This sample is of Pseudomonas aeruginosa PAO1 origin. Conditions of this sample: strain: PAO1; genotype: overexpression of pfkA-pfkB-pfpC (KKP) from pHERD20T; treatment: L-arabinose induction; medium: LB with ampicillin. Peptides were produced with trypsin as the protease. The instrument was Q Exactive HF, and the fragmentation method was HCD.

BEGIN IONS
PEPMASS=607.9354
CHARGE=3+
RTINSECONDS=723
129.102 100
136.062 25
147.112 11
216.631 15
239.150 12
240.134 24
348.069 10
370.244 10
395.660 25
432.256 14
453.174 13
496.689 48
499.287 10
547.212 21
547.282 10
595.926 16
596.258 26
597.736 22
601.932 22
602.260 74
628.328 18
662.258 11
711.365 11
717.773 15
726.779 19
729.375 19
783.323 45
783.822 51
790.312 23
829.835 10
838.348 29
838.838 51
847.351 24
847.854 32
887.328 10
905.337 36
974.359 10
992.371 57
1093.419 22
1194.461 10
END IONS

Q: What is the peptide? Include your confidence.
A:
- KQIEETTSDY[+79.9663]DREK: almost certain

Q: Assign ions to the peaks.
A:
- 129.102: y1-H2O+
- 147.112: y1+
- 216.631: y3++
- 239.150: b2-H2O+
- 240.134: b2-NH3+
- 370.244: b3+
- 395.660: y5++
- 432.256: y3+
- 453.174: y6++
- 496.689: y7++
- 499.287: b4+
- 547.212: y8++
- 547.282: y4+
- 597.736: y9++
- 601.932: p-H2O+++
- 602.260: p-NH3+++
- 628.328: b5+
- 662.258: y10++
- 711.365: b6-H2O+
- 717.773: y11-H2O++
- 726.779: y11++
- 729.375: b6+
- 783.323: y12++
- 783.822: y12++ iso1
- 790.312: y5+
- 829.835: b13-NH3++
- 838.348: b13++
- 838.838: y13-NH3++
- 847.351: y13++
- 847.854: y13++ iso1
- 887.328: y6-H2O+
- 905.337: y6+
- 974.359: y7-H2O+
- 992.371: y7+
- 1093.419: y8+
- 1194.461: y9+